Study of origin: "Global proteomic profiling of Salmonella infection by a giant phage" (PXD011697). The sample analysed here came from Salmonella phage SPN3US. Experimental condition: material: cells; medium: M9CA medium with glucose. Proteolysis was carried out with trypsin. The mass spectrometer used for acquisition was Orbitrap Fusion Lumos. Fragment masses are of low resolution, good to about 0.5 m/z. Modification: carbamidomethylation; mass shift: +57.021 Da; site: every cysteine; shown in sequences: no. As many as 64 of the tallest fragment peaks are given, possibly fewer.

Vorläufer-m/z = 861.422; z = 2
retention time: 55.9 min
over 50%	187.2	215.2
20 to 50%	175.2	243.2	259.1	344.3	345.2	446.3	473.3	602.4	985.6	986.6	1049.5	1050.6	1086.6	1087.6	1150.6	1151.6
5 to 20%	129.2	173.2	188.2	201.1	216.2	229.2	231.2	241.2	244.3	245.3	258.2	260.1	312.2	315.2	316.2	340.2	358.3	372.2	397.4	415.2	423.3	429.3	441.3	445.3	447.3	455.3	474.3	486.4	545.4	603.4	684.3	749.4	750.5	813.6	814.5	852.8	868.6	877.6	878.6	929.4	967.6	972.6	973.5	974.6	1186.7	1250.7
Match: TLEEVTGDQM(+15.99)GVTGLR, probability 99%
Modifications: oxidation on M10; Molecular formula: C70H120N20O28S; Matched intensity: 43%; Bond coverage: 12 of 15
Peaks accounted for:
175.2: y1
187.2: a2
215.2: b2
316.2: a3
344.3: b3
345.2: y3
429.3: y4-NH3
445.3: a4
446.3: y4
455.3: b4-H2O
473.3: b4
474.3: b4 isotope
545.4: y5
602.4: y6
749.4: y7
877.6: y8
973.5: b9
974.6: b9 isotope
1049.5: y10
1150.6: y11